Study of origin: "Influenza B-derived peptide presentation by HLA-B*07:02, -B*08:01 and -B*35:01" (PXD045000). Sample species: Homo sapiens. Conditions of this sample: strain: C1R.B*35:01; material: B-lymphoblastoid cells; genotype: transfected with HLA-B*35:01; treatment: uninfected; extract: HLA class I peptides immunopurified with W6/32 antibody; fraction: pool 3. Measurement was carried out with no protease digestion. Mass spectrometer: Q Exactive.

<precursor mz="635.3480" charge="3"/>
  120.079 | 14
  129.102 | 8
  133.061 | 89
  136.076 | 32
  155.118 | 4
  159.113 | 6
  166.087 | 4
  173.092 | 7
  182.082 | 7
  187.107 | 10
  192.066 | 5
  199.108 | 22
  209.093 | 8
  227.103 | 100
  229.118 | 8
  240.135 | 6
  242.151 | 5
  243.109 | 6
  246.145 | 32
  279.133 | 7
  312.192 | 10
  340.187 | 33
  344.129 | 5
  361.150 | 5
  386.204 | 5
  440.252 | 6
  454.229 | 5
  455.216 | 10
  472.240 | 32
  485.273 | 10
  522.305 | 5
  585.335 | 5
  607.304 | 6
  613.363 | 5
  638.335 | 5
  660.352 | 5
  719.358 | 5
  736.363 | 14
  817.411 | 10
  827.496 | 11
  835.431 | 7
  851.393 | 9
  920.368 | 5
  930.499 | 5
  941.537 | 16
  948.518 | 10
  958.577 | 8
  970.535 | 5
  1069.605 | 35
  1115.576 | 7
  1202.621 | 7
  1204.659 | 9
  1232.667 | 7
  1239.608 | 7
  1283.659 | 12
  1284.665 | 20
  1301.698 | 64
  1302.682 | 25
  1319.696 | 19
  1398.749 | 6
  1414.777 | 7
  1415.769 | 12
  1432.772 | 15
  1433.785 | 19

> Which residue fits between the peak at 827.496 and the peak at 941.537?
Gap: 114.041 | Match: asparagine (N) | Residue mass: 114.043

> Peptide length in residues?
A total of 17 residues.

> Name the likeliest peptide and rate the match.
VSANLKTLNQYSIPEIN
Posterior probability: 0.99
Could also be: none close

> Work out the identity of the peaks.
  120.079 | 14 none
  129.102 | 8 none
  133.061 | 89 y1
  136.076 | 32 immonium Y
  155.118 | 4 none
  159.113 | 6 a2
  166.087 | 4 none
  173.092 | 7 none
  182.082 | 7 none
  187.107 | 10 b2
  192.066 | 5 none
  199.108 | 22 internal PE-CO
  209.093 | 8 internal PE-H2O
  227.103 | 100 internal PE
  229.118 | 8 y2-NH3
  240.135 | 6 b3-H2O
  242.151 | 5 none
  243.109 | 6 internal NQ
  246.145 | 32 y2
  279.133 | 7 none
  312.192 | 10 none
  340.187 | 33 internal IPE
  344.129 | 5 none
  361.150 | 5 none
  386.204 | 5 internal SANL
  440.252 | 6 none
  454.229 | 5 y4-H2O
  455.216 | 10 y4-NH3
  472.240 | 32 y4
  485.273 | 10 b5
  522.305 | 5 none
  585.335 | 5 y5
  607.304 | 6 none
  613.363 | 5 b6
  638.335 | 5 none
  660.352 | 5 b12++
  719.358 | 5 none
  736.363 | 14 none
  817.411 | 10 y7-H2O
  827.496 | 11 b8
  835.431 | 7 y7
  851.393 | 9 none
  920.368 | 5 none
  930.499 | 5 none
  941.537 | 16 b9
  948.518 | 10 none
  958.577 | 8 none
  970.535 | 5 none
  1069.605 | 35 b10
  1115.576 | 7 none
  1202.621 | 7 none
  1204.659 | 9 none
  1232.667 | 7 b11
  1239.608 | 7 none
  1283.659 | 12 none
  1284.665 | 20 none
  1301.698 | 64 b12-H2O
  1302.682 | 25 b12-NH3
  1319.696 | 19 b12
  1398.749 | 6 none
  1414.777 | 7 b13-H2O
  1415.769 | 12 b13-NH3
  1432.772 | 15 b13
  1433.785 | 19 b13 isotope

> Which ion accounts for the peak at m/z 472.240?
The peak at m/z 472.240 belongs to y4, i.e. the last 4 residues (PEIN), charge 1+.

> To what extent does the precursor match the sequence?
The calculated m/z equals 635.3423; accordingly, the error equals +9.0 ppm.

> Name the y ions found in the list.
y1, y2, y4, y5 and y7.